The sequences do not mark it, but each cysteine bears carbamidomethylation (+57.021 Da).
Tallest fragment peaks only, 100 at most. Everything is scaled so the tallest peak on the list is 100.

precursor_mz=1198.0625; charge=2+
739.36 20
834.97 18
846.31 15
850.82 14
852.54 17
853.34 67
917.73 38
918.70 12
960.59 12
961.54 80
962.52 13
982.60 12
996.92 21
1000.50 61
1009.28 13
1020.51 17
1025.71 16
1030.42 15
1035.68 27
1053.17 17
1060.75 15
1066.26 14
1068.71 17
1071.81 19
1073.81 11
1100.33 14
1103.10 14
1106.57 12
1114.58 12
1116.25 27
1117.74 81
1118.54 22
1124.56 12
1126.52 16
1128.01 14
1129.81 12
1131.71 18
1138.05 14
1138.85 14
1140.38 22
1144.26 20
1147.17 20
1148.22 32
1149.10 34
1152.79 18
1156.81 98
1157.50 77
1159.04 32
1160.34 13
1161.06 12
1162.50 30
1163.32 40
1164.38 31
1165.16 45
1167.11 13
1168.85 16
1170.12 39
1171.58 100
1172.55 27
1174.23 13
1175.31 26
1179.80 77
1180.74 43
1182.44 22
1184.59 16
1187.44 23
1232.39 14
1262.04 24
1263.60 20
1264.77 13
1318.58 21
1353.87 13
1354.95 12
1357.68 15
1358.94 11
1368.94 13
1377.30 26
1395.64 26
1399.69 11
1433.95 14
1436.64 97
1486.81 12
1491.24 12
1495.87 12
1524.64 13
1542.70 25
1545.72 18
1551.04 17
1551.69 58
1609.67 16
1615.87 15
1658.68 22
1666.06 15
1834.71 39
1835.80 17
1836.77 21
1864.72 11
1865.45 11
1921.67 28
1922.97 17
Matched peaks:
- 853.34: y7
- 917.73: y16(2+)
- 961.54: y17(2+)
- 1000.50: y8
- 1124.56: y20(2+)
- 1163.32: y9
- 1164.38: y9+i
- 1232.39: b12
- 1395.64: b13
- 1524.64: b14-H2O
- 1542.70: b14
- 1609.67: y13
- 1834.71: y16
- 1835.80: y16+i
- 1921.67: y17
Sequence: FNIVSPGADMTVYFPYTETDK, fairly high
Mods: none
Formula: C110H159N23O35S
Monoisotopic mass: 2394.1090 Da
Mass error: +0.6 ppm
Cleavages seen: 7 of 20
Precursor neutral mass: 2394.110 Da

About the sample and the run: Peptides were generated by digestion with trypsin. Fragmented using CID. Fragments were measured at unit resolution, so match them within 0.5 m/z.